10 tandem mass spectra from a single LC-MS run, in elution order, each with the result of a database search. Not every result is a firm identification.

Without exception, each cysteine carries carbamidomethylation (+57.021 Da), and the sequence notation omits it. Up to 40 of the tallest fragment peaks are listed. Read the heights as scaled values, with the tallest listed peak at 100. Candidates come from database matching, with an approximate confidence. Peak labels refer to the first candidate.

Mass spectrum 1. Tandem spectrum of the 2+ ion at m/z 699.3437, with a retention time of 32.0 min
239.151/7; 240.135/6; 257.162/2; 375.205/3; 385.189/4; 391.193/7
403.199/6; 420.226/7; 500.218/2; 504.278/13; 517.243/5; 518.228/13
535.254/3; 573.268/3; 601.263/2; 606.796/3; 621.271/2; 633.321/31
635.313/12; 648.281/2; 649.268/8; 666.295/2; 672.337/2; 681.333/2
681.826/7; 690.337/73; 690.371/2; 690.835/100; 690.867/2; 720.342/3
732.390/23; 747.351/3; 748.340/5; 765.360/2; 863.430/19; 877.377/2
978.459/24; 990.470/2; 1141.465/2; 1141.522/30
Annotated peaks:
y3 +SER	391.193
y4 +L	504.278
y5 +E	633.321
y6 +V	732.390
y7 +M	863.430
y8 +D	978.459
y9 +Y	1141.522
y10^2+ +K	635.313
b2 +QK	257.162
b3 +Y	420.226
b4 +D	535.254
b5 +M	666.295
b6 +V	765.360
b2-H2O	239.151
b2-NH3	240.135
b3-NH3	403.199
b4-H2O	517.243
b4-NH3	518.228
b5-H2O	648.281
b5-NH3	649.268
b6-H2O	747.351
b6-NH3	748.340
b7-NH3	877.377
b8-NH3	990.470
parent-H2O^2+	690.337
parent-NH3^2+	690.835
Suggested sequence: QKYDMVELSER
Posterior probability: 75%
Alternative assignments: none found

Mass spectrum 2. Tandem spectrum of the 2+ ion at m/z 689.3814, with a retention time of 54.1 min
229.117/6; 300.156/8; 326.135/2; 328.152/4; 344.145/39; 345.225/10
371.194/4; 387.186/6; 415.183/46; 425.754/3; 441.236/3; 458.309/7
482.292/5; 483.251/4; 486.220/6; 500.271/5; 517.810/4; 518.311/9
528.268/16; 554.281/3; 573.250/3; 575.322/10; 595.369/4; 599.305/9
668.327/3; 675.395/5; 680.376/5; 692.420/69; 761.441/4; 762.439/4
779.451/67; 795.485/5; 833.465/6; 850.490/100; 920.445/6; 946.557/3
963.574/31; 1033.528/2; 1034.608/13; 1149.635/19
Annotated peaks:
y3 +GVR[Methyl]	345.225
y4 +I	458.309
y5 +H	595.369
y6 +P	692.420
y7 +S	779.451
y8 +A	850.490
y8^2+	425.754
y9 +L	963.574
y9^2+	482.292
y10 +A	1034.608
y10^2+	517.810
y11 +D	1149.635
y11^2+	575.322
b2 +DI	229.117
b3 +D	344.145
b4 +A	415.183
b5 +L	528.268
b6 +A	599.305
b9 +SPH	920.445
b10 +I	1033.528
y6-NH3	675.395
y7-H2O	761.441
y8-NH3	833.465
y9-NH3	946.557
b3-H2O	326.135
b7-H2O	668.327
a4	387.186
a5	500.271
parent-H2O^2+	680.376
IDA internal	300.156
DALA internal	371.194
Suggested sequence: DIDALASPHIGVR[Methyl]
Posterior probability: 85%
Alternative assignments: none found
Elemental formula: C60H100N18O19; Stretches of unproven order: D1-I2, G11-R13

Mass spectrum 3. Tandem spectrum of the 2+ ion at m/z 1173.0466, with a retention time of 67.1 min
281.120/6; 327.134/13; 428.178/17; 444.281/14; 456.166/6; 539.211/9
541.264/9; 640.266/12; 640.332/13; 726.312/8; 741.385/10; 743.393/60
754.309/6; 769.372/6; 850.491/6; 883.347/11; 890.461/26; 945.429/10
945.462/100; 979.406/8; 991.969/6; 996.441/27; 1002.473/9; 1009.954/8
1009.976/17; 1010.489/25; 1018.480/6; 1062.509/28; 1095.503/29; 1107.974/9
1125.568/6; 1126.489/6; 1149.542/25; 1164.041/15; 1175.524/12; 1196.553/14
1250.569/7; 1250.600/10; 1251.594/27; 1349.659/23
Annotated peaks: no assignments
Suggested sequence: no peptide assigned

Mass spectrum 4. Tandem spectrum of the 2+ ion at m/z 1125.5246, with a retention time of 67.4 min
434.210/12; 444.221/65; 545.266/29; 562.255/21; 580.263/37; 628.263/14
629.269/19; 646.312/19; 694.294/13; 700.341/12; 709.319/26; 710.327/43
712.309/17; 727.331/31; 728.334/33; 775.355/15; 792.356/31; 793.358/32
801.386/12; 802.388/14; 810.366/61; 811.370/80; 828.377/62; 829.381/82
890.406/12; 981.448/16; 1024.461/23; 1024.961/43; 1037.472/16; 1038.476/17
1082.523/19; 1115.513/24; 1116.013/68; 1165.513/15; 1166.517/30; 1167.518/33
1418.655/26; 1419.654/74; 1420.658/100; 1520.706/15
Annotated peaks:
y4	444.221
y5 +T	545.266
y6 +T	646.312
y7 +E	775.355
y10 +EFN	1165.513
y13 +PGV	1418.655
parent-H2O^2+	1115.513
parent-H2O^2+ M+1	1116.013
y10 M+1	1166.517
y10 M+2	1167.518
y13 M+1	1419.654
y13 M+2	1420.658
Suggested sequence: TTSYEFTPGVEFNETTPDGR selected as M+2
Posterior probability: 75%
Alternative assignments: TTSYEFTPGVEFN[Deamidated]ETTPDGR selected as M+1, probability 10%

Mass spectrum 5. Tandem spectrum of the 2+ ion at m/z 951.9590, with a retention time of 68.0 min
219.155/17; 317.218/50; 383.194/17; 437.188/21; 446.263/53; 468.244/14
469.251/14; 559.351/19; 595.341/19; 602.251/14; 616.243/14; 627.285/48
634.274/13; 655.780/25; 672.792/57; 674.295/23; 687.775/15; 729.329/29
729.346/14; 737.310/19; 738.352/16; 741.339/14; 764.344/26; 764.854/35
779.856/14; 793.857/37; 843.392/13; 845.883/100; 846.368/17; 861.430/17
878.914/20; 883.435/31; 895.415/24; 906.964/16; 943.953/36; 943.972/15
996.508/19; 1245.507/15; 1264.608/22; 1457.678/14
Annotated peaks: no assignments
Suggested sequence: none found

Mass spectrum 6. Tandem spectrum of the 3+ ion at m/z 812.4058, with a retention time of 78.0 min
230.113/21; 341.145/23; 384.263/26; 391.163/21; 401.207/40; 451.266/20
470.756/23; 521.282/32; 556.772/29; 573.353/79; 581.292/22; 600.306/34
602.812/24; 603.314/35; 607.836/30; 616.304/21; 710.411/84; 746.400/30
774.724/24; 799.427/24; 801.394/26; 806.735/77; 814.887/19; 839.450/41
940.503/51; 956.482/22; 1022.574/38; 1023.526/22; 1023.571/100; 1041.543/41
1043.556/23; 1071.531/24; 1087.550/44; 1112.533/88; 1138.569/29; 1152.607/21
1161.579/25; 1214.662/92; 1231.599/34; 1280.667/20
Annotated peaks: no assignments
Suggested sequence: unknown

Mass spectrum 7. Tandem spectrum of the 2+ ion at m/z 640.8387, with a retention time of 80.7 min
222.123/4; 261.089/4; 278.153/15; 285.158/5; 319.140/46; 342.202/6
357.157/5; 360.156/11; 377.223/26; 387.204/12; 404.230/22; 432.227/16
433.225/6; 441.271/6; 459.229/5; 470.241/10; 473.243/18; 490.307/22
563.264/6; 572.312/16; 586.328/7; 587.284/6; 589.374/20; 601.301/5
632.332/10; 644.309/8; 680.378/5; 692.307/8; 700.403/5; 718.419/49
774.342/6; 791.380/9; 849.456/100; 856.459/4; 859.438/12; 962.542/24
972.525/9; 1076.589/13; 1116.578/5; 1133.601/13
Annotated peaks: no assignments
Suggested sequence: unidentified

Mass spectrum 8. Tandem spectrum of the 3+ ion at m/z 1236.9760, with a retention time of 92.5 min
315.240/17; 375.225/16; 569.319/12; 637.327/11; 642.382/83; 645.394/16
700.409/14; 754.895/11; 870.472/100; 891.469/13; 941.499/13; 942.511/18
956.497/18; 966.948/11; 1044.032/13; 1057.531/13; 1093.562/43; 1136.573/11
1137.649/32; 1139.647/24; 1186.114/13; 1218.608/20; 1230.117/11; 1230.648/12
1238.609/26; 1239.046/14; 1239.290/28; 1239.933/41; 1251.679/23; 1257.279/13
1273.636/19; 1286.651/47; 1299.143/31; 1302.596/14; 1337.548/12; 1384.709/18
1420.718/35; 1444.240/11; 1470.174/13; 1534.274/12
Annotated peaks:
y3 +IDK	375.225
y6 +PGI	642.382
y8 +PM	870.472
y9 +A	941.499
y11^2+ +PV	569.319
b27^2+	1286.651
b29^2+ +PV	1384.709
b32^2+ +APM	1534.274
Suggested sequence: LRPPSFLAQ[Deamidated]LVSSGMGGAVGSSVISGDPVAPMPGIIDK
Posterior probability: 40%
Alternative assignments: none found

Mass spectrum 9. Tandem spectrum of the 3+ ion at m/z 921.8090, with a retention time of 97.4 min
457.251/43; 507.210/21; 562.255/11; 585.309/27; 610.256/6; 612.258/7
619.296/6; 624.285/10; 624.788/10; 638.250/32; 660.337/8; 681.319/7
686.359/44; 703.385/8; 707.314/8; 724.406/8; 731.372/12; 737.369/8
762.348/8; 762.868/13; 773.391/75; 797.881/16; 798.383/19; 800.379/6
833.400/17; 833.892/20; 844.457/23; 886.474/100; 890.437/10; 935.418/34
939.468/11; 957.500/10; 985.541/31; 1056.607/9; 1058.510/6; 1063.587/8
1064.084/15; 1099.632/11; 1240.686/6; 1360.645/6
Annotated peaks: no assignments
Suggested sequence: unknown

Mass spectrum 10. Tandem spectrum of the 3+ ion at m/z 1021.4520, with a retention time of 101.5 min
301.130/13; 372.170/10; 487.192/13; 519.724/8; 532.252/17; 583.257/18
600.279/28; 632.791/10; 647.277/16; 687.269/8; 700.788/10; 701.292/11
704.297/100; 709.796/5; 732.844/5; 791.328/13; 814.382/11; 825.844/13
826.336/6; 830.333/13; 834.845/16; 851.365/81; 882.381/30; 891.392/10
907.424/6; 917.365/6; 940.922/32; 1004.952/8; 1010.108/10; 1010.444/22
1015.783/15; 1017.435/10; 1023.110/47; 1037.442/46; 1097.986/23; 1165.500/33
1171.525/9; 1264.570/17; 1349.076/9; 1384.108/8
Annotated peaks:
y4	532.252
y5 +D	647.277
y6 +G	704.297
y7 +F	851.365
y8 +W	1037.442
y9 +Q	1165.500
y9^2+	583.257
b2 +NW	301.130
b3 +A	372.170
b4 +D	487.192
b5 +I	600.279
b7 +DD	830.333
b8 +S	917.365
y6-NH3	687.269
Suggested sequence: NWADIDDSWESVYSIIQWFGDNQDR selected as M+3
Posterior probability: 98%
Alternative assignments: none found
Elemental formula: C137H187N35O46; Stretches of unproven order: N1-W2, W9-I16, N22-R25

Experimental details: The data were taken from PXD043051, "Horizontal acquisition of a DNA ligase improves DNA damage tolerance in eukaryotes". Sample origin: Adineta vaga. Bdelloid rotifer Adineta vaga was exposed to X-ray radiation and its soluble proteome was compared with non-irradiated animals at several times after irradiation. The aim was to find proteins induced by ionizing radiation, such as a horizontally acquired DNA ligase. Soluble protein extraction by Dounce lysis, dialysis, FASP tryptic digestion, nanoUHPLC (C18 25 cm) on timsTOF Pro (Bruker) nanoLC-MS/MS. Experimental condition: material: whole animal soluble protein extract. The digestion used trypsin. Acquisition was done on timsTOF Pro.